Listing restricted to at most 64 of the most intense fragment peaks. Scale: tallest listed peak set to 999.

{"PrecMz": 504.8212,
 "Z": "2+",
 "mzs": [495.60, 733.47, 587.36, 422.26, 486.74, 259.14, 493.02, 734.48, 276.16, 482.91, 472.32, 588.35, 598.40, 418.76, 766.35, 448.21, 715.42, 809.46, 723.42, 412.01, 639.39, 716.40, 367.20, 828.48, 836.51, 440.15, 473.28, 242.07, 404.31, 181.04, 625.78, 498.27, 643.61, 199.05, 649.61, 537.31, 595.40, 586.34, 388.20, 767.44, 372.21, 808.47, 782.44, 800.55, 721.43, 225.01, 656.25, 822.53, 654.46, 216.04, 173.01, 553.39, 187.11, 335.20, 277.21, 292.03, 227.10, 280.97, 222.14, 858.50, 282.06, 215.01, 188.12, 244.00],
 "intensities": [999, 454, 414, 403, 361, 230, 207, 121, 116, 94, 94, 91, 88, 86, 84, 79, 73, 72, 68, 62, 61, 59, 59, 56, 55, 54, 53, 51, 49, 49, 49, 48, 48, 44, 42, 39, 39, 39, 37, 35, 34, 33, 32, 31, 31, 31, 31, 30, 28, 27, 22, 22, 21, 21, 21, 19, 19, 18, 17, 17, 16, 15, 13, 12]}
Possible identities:
#1 LR[Label:13C(6)]PVDQLR[Label:13C(6)]: 99%
PTMs: a heavy SILAC label on R2 and a heavy SILAC label on R8; Formula: C31[13C]12H77N15O12; Calculated monoisotopic mass: 1007.6279 Da; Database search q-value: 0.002; Protein: Nuclear pore complex protein Nup155 (NUP155, O75694); Species: Homo sapiens; Observed mass: 1007.628 Da; Stretches of unproven order: L1-R2, P3-V4, Q6-L7
Assignments:
* 181.04 = y(1)
* 422.26 = y(3)
* 537.31 = y(4)
* 733.47 = y(6)
* 367.20 = y(6)(2+)
* 276.16 = b(2)
* 472.32 = b(4)
* 587.36 = b(5)
* 828.48 = b(7)
* 404.31 = y(3)-H2O
* 259.14 = b(2)-NH3
* 495.60 = parent-H2O(2+)
* 588.35 = b(5)+i
* 734.48 = y(6)+i

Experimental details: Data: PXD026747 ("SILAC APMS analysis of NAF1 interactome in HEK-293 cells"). The sample was sourced from Homo sapiens. Affinity purification of GFP-tagged H/ACA RNP proteins (NAF1, NHP2, GAR1) from inducible HEK293 cells with SILAC labelling against control cells without the tagged protein. The aim is to map the interactome and the assembly intermediates of box H/ACA RNPs. Sample details: strain: Flp-In T-REx 293; material: cells; time: 3 h induction. The enzyme used for digestion was trypsin. Data acquired on LTQ Orbitrap Elite. Expect fragment mass errors of up to 0.5 m/z.